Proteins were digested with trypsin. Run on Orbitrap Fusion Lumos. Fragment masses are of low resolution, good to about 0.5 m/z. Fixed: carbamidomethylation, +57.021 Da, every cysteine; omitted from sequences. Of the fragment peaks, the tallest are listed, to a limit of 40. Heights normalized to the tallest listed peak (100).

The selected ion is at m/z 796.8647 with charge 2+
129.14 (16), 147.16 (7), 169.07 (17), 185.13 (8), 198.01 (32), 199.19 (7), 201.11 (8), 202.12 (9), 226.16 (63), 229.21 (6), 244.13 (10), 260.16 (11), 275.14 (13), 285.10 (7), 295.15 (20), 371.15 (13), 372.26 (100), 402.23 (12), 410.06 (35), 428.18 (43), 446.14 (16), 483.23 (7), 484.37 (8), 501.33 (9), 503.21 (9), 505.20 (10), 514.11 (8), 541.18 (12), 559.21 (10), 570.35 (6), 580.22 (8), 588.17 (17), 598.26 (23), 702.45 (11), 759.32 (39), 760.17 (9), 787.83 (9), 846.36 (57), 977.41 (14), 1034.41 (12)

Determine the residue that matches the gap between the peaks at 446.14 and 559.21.
A difference of 113.07 is observed; it matches leucine or isoleucine (L/I), residue mass 113.08.

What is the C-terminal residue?
Residue: lysine (K).

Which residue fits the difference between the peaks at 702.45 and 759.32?
Gap 56.87: glycine (G), residue mass 57.02.

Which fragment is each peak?
y1-H2O (129.14) | y1 (147.16) | b2-H2O (169.07) | b3-H2O (226.16) | b3 (244.13) | y2 (275.14) | y3 (372.26) | b5-H2O (428.18) | b5 (446.14) | y4-H2O (483.23) | y4-NH3 (484.37) | y4 (501.33) | b6-H2O (541.18) | b6 (559.21) | y5-H2O (570.35) | y5 or a7 (588.17) | b7-H2O (598.26) | y6 (702.45) | y7 (759.32) | y7 iso1 (760.17) | prec-H2O++ (787.83) | y8 (846.36) | y9 (977.41) | y10 (1034.41)

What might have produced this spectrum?
EGGSDLGMSGNSEPKK
How sure: firm

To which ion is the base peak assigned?
At m/z 372.26 the ion is y3, which denotes the last 3 residues (PKK), charge 1+.